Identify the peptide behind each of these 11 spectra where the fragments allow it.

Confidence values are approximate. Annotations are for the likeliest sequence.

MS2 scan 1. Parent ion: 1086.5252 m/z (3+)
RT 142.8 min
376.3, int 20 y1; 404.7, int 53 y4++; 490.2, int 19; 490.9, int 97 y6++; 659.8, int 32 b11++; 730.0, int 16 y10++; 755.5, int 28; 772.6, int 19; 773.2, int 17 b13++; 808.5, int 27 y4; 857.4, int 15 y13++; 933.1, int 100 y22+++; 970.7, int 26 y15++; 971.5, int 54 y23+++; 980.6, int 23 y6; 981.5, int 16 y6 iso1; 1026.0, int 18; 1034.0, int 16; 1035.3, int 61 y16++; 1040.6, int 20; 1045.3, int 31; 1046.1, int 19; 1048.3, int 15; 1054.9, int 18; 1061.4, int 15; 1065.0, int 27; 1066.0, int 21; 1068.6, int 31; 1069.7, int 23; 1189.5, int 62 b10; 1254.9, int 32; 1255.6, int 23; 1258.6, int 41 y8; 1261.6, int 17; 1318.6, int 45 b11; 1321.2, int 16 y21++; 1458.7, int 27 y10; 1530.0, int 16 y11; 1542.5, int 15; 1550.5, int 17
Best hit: [+42.0106]-SSEDREAQEDELLALASIYDGDEFRK[+229.1629]
Est. probability: 0.90
Not ruled out: none in contention

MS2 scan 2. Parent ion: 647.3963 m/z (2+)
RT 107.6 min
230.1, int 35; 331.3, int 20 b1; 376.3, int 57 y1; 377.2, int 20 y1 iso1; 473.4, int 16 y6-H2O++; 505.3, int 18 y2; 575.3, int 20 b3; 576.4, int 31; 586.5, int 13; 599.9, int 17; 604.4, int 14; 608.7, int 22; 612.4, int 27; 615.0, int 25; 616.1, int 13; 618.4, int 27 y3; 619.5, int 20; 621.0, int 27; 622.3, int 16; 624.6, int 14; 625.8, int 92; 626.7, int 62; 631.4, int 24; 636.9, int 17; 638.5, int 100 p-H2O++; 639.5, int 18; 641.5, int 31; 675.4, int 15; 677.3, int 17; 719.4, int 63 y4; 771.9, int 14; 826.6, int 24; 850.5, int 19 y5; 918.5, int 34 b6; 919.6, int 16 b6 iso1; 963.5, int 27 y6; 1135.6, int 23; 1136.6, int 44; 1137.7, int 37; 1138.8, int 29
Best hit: [+229.1629]-TLMTIEK[+229.1629]
Est. probability: 0.99
Not ruled out: none in contention

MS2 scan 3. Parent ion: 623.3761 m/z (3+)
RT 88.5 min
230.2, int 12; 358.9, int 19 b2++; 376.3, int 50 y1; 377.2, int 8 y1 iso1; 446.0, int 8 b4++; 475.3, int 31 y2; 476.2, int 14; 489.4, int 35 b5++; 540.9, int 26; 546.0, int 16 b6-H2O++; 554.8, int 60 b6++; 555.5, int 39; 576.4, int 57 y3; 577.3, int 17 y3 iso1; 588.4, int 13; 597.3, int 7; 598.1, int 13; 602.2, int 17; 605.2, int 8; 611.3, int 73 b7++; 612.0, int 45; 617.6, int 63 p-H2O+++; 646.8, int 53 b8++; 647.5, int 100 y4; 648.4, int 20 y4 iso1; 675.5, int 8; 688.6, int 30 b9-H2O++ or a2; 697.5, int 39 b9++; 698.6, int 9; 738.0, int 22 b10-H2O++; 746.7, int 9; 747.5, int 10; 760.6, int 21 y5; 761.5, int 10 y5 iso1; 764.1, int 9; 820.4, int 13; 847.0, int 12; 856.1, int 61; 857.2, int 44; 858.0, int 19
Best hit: [+229.1629]-K[+229.1629]ESSSMLATVK[+229.1629]
Est. probability: 0.99
Not ruled out: none in contention

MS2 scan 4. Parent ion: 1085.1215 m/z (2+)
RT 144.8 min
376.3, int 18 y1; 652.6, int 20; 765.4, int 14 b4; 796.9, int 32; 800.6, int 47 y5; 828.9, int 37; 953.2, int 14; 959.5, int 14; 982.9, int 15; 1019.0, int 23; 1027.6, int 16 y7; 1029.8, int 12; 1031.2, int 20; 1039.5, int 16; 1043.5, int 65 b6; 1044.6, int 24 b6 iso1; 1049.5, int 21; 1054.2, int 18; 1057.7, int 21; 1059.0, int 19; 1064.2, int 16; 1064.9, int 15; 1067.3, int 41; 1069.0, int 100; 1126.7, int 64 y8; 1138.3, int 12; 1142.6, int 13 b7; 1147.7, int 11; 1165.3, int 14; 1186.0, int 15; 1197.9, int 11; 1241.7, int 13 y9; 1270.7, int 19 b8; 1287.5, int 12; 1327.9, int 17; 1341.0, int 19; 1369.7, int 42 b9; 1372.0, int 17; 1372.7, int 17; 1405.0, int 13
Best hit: [+229.1629]-FQFLYDVQVPIVDK[+229.1629]
Est. probability: 0.99
Not ruled out: none in contention

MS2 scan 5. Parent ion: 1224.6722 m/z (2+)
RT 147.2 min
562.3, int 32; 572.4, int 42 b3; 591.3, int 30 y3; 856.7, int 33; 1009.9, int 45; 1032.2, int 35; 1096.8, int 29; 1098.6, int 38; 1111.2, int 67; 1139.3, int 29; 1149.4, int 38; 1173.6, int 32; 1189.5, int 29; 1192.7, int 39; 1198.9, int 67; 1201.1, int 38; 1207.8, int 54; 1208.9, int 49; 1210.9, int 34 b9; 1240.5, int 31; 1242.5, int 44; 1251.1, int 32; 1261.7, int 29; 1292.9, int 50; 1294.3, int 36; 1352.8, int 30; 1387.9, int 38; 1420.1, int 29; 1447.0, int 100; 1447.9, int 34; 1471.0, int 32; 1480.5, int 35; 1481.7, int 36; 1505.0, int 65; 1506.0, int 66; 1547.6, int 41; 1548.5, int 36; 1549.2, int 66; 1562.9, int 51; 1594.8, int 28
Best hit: [+229.1629]-NLDLAVLELMQSSVDNTK[+229.1629]
Est. probability: 0.60
Not ruled out: none in contention

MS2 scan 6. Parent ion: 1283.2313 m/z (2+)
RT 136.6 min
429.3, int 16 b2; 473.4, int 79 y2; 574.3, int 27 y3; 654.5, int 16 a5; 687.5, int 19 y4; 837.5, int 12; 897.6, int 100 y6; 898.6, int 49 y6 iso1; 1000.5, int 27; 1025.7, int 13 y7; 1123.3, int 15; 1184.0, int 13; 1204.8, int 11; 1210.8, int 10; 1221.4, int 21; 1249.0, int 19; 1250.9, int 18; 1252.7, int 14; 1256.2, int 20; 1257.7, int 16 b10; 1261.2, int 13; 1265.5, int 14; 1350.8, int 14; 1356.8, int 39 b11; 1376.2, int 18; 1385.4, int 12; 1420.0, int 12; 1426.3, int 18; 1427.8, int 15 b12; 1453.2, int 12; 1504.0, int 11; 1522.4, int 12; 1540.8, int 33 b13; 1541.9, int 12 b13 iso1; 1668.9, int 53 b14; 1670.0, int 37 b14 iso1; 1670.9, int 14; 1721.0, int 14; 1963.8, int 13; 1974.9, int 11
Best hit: [+229.1629]-AQPGVSETEEVALQPLLTPK[+229.1629]
Est. probability: 0.99
Not ruled out: none in contention

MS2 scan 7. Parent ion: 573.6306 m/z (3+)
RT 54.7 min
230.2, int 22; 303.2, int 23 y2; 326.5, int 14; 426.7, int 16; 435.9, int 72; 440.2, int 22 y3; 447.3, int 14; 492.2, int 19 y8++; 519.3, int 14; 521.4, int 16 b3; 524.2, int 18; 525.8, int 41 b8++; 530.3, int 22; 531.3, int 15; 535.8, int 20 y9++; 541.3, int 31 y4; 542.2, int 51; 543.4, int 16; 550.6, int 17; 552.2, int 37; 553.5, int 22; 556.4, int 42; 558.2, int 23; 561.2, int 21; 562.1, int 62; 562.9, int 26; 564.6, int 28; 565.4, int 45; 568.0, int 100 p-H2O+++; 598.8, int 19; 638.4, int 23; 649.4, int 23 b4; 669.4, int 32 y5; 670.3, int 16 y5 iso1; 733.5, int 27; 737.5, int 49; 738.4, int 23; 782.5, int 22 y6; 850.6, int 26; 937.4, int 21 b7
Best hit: [+229.1629]-GFSQSSNLQTHQR
Est. probability: 0.99
Not ruled out: none in contention

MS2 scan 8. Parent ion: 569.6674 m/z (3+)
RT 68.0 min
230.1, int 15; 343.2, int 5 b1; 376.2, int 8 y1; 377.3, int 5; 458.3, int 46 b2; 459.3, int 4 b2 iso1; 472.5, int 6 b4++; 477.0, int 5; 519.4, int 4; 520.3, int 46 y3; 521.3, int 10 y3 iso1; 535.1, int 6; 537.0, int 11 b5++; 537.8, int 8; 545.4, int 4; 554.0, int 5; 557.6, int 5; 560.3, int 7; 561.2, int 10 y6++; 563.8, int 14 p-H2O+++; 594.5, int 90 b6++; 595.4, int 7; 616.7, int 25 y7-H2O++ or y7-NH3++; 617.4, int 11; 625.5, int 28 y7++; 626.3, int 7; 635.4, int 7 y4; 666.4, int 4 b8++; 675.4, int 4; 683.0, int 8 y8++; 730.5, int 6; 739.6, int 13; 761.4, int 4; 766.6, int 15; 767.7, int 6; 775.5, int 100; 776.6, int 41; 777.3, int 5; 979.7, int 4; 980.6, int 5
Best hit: [+229.1629]-LDQK[+229.1629]EDGSK[+229.1629]
Est. probability: 0.99
Not ruled out: none in contention

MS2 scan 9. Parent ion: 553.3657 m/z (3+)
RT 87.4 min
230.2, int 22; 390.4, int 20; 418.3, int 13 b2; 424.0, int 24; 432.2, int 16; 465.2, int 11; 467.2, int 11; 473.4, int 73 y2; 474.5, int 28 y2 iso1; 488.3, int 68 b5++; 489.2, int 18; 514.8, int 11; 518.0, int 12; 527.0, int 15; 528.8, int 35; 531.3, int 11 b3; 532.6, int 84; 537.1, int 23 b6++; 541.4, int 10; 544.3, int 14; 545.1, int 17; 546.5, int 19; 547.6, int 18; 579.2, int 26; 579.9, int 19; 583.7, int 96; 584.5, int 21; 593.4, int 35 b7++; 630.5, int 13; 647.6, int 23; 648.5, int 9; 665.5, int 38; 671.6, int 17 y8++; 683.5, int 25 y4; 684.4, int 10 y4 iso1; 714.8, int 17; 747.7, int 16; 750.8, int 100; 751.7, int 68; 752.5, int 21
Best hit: [+229.1629]-STLSK[+229.1629]PIPK[+229.1629]
Est. probability: 0.98
Not ruled out: none in contention

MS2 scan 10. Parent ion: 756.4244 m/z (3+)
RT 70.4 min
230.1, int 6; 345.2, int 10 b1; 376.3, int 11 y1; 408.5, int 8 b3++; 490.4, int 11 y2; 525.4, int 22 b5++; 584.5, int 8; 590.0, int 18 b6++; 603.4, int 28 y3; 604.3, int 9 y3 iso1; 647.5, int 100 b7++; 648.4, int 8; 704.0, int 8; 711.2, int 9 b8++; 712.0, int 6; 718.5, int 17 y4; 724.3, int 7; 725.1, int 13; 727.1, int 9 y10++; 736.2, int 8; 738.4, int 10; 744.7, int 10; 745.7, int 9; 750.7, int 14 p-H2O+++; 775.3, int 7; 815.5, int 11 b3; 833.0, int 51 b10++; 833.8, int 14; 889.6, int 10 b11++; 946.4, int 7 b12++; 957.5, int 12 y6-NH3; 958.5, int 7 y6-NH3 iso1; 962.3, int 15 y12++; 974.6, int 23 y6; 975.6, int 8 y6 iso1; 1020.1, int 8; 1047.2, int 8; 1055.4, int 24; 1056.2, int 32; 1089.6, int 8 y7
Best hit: [+229.1629]-DLK[+229.1629]PHEDQQDINK[+229.1629]
Est. probability: 0.99
Not ruled out: none in contention

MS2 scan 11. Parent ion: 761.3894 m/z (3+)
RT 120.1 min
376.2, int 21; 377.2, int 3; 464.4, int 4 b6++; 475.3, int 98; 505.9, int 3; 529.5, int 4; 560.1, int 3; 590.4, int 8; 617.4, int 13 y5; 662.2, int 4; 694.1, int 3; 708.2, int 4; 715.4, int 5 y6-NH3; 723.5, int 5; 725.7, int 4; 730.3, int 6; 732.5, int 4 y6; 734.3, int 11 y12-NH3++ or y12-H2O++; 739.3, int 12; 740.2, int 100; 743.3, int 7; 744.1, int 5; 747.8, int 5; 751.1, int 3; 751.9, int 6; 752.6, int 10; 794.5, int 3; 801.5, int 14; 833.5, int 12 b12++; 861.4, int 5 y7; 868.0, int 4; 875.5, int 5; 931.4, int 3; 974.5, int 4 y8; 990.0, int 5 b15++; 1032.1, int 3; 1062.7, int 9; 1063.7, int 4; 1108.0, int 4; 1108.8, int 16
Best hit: [+229.1629]-ERPVSEM[+15.9949]FSLEDSIIER
Est. probability: 0.90
Not ruled out: none in contention

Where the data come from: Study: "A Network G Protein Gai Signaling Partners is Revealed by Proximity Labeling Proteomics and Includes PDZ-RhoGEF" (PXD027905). In terms of species, the sample is from Homo sapiens. The proteins underwent trypsin digestion. Which instrument and fragmentation? Orbitrap Fusion and CID. Fragment tolerance: 0.5 m/z.